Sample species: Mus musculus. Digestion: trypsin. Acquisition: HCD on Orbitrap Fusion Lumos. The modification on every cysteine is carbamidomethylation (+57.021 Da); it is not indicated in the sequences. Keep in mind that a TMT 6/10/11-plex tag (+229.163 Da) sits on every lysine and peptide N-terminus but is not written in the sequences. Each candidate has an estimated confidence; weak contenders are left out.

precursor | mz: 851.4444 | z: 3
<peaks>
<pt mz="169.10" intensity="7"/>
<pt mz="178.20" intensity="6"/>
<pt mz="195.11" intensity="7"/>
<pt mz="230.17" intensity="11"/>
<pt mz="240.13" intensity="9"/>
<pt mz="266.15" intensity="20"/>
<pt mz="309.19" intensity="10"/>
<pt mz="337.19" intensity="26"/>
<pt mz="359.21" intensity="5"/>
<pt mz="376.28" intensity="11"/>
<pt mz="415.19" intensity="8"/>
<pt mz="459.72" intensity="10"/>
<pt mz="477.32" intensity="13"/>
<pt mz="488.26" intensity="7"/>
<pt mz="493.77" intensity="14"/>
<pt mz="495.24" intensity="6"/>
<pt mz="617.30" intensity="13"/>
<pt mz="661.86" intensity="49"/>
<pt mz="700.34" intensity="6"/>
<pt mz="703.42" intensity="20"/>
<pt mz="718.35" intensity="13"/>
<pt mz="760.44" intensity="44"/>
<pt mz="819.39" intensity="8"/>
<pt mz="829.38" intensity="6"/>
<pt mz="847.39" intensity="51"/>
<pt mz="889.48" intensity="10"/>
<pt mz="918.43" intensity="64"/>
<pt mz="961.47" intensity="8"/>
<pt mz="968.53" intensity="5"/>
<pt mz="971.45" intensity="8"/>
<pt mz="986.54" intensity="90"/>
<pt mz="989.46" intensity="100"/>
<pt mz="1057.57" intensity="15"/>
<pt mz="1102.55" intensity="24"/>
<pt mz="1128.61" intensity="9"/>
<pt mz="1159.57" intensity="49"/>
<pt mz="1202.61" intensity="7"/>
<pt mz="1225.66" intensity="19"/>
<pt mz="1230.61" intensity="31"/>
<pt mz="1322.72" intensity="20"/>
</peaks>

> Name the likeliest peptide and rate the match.
#1 EEETEAAIGAPPAAPEGPETK | 99%

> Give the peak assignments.
376.28 y(1), 477.32 y(2), 703.42 y(4), 760.44 y(5), 889.48 y(6), 986.54 y(7), 493.77 y(7)++, 1057.57 y(8), 1128.61 y(9), 1225.66 y(10), 1322.72 y(11), 661.86 y(11)++, 359.21 b(1), 488.26 b(2), 617.30 b(3), 718.35 b(4), 847.39 b(5), 918.43 b(6), 989.46 b(7), 1102.55 b(8), 1159.57 b(9), 1230.61 b(10), 700.34 b(4)-H2O, 829.38 b(5)-H2O, 971.45 b(7)-H2O, 819.39 a(5), 961.47 a(7), 1202.61 a(10), 169.10 int AP, 195.11 int PP, 240.13 int PAA, 266.15 int APP, 337.19 int APPA, 230.17 cleaved tag

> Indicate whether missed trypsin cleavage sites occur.
Zero missed sites.

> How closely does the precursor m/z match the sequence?
The error is +2.1 ppm, given a calculated m/z of 851.4426.

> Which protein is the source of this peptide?
Transcription intermediary factor 1-beta (Trim28, Q62318), residues 555 to 575.

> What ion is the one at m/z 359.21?
That peak, m/z 359.21, is b(1): the first residue (E), charge 1+.